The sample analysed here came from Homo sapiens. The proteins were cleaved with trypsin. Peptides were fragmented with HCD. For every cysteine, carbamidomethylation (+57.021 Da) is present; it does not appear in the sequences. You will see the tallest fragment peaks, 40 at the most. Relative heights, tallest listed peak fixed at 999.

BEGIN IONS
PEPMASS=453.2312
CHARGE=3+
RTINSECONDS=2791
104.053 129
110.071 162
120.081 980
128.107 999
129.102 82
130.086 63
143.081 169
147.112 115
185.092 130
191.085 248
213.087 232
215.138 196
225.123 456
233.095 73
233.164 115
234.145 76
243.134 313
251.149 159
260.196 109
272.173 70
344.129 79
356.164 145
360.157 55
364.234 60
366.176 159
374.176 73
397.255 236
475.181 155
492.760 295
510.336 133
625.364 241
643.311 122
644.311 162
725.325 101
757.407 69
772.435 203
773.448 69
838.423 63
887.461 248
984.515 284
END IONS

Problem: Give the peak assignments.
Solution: 147.112: y1 +K, 260.196: y2 +L, 397.255: y3 +H, 510.336: y4 +L, 625.364: y5 +D, 772.435: y6 +F, 887.461: y7 +D, 984.515: y8 +P, 492.760: y8^2, 243.134: b2 +[Acetyl]-IS, 374.176: b3 +M, 129.102: y1-H2O, 130.086: y1-NH3, 225.123: b2-H2O, 356.164: b3-H2O, 128.107: a1, 215.138: a2, 185.092: int PD-CO, 213.087: int PD, 251.149: int LH, 344.129: int MPD, 360.157: int PDF, 364.234: int LHL, 366.176: int DLH, 475.181: int PDFD, 725.325: int PDFDLH, 104.053: imm M, 110.071: imm H, 120.081: imm F

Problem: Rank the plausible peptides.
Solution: [Acetyl]-ISMPDFDLHLK (very strong)

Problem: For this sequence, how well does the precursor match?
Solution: The expected m/z is 453.2322, making the error -2.2 ppm.

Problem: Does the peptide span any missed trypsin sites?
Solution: Missed sites: 0.

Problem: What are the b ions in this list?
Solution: b2 and b3.

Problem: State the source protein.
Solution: Neuroblast differentiation-associated protein AHNAK (AHNAK, Q09666), residues 2579 to 2589.